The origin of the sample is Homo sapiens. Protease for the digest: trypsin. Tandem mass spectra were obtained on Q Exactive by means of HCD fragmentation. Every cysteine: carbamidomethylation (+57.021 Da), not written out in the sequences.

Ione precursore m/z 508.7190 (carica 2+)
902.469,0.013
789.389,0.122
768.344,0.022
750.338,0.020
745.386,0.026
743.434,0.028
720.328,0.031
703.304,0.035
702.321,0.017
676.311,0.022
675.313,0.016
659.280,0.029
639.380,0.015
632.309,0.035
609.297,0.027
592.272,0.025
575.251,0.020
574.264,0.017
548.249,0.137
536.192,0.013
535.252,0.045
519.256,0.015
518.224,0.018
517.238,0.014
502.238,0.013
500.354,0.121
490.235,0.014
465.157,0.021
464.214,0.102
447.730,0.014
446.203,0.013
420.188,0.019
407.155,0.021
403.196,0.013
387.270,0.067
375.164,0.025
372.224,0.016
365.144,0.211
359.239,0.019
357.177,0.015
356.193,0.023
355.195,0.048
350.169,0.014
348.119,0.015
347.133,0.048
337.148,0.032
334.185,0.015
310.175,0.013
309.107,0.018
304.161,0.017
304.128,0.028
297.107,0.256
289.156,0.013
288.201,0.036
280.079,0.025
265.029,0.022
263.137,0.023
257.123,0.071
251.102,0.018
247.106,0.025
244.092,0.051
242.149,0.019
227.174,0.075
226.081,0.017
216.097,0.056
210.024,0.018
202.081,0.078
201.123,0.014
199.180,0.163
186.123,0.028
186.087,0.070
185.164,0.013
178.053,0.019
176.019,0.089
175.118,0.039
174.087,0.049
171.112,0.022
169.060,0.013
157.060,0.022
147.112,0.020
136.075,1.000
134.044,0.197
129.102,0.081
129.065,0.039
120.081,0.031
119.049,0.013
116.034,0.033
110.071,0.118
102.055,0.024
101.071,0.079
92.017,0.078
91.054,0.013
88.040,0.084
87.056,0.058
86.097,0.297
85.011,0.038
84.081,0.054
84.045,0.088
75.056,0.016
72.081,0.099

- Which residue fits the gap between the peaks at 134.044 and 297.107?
  Observed difference: 163.063. Matching residue: tyrosine (Y). Residue mass: 163.063.

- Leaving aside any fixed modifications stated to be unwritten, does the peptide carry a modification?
  Nope.

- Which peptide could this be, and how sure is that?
  NSYVAGQYD
Reliability: 0.99

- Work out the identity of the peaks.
  y1 (134.044); y2 (297.107); b2 (202.081); b3 (365.144); b4 (464.214); b5 (535.252); b6 (592.272); b7 (720.328); y1-H2O (116.034); y3-H2O (407.155); y4-NH3 (465.157); y5-NH3 (536.192); b3-H2O (347.133); b3-NH3 (348.119); b4-H2O (446.203); b5-H2O (517.238); b5-NH3 (518.224); b6-H2O (574.264); b7-H2O (702.321); b7-NH3 (703.304); a1 (87.056); a2 (174.087); a3 (337.148); internal AG (129.065); internal VA (171.112); internal GQ (186.087); internal SY (251.102); internal AGQ (257.123); internal YV (263.137); internal SYV (350.169); internal VAGQ (356.193); internal AGQY (420.188); Imm-V (72.081); Imm-Q-NH3 (84.045); Imm-D (88.040); Imm-Q (101.071); Imm-Y (136.075)

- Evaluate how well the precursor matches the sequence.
  The m/z calculates to 508.7196, so the error is -1.2 ppm.